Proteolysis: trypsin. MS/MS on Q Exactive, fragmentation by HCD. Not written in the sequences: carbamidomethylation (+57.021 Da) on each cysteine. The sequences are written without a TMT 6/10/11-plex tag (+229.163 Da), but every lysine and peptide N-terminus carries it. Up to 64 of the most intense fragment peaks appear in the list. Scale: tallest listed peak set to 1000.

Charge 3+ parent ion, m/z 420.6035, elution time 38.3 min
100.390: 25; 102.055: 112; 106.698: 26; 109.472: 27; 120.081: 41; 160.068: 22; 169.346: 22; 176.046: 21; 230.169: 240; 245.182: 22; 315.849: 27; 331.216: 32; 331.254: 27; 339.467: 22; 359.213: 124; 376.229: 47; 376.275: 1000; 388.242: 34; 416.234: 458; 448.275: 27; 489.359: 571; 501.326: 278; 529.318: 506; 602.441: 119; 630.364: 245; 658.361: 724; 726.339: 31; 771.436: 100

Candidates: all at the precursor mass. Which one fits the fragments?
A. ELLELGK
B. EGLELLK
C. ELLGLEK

The answer is B.

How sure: 98%
Fragment ions:
376.275 y1
489.359 y2
245.182 y2++
602.441 y3
359.213 b1
416.234 b2
529.318 b3
658.361 b4
331.216 a1
388.242 a2
501.326 a3
630.364 a4
102.055 imm E
230.169 whole tag